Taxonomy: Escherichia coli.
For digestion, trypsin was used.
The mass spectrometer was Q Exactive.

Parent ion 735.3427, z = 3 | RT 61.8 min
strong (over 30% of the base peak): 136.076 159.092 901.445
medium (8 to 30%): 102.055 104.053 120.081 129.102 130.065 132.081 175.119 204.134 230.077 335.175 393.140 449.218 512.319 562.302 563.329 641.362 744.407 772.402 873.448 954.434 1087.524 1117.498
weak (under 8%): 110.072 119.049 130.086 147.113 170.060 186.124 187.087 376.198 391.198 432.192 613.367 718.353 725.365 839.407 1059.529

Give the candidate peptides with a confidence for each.
RLLEEMEWYDNYLNMGK (prob. 99%)

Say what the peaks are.
102.055 (Imm-E); 104.053 (Imm-M); 129.102 (y1-H2O); 130.086 (y1-NH3); 136.076 (Imm-Y); 147.113 (y1); 159.092 (Imm-W); 186.124 (y2-H2O); 204.134 (y2); 230.077 (int DN); 335.175 (y3); 391.198 (int NYL); 393.140 (int YDN); 432.192 (y4-NH3); 449.218 (y4); 512.319 (b4); 562.302 (y5); 613.367 (a5); 641.362 (b5); 725.365 (y6); 744.407 (a6); 772.402 (b6); 839.407 (y7); 873.448 (a7); 901.445 (b7); 954.434 (y8); 1059.529 (a8); 1087.524 (b8); 1117.498 (y9)

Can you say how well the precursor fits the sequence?
The calculated m/z is 735.3432, so the error is -0.7 ppm.

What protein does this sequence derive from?
Galactarate dehydratase (L-threo-forming) (garD, P39829), residues 344 to 360.

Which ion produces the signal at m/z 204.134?
m/z 204.134 corresponds to y2, i.e. the last 2 residues (GK), charge 1+.